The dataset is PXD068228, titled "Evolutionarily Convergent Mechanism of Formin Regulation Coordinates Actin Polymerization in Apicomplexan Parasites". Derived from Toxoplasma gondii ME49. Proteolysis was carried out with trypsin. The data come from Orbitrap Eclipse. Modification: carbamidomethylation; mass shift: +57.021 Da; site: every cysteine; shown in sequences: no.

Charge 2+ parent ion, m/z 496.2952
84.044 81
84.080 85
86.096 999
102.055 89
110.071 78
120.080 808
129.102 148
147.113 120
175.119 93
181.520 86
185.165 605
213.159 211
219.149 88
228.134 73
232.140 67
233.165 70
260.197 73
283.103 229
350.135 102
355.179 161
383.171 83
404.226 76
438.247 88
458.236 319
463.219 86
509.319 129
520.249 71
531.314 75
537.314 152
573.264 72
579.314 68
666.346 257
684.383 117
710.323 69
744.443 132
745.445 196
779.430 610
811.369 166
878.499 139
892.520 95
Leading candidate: IVLSFDVAK
How sure: confident, 99%
Elemental formula: C47H78N10O13 | Calculated mass: 990.5750 Da | Error: +0.9 ppm | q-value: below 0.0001 | Precursor neutral mass: 990.576 Da
Peak identities:
84.044 81 unassigned
84.080 85 imm. K-NH3
86.096 999 imm. L/I
102.055 89 unassigned
110.071 78 unassigned
120.080 808 imm. F
129.102 148 y1-H2O
147.113 120 y1
175.119 93 unassigned
181.520 86 unassigned
185.165 605 a2
213.159 211 b2
219.149 88 unassigned
228.134 73 unassigned
232.140 67 unassigned
233.165 70 unassigned
260.197 73 unassigned
283.103 229 unassigned
350.135 102 int(SFD)
355.179 161 unassigned
383.171 83 unassigned
404.226 76 unassigned
438.247 88 unassigned
458.236 319 unassigned
463.219 86 int(LSFD)
509.319 129 unassigned
520.249 71 unassigned
531.314 75 unassigned
537.314 152 unassigned
573.264 72 unassigned
579.314 68 y5
666.346 257 y6
684.383 117 unassigned
710.323 69 unassigned
744.443 132 unassigned
745.445 196 unassigned
779.430 610 y7
811.369 166 unassigned
878.499 139 y8
892.520 95 unassigned
Probable co-eluting peptide: RPPSVFFINITHDPEGR, charge 4, m/z 496.26; its peaks: y1 175.119, y2 232.140, b4 438.247, y4 458.236, b5 537.314, y5 573.264, b6 684.383, y6 710.323, y7 811.369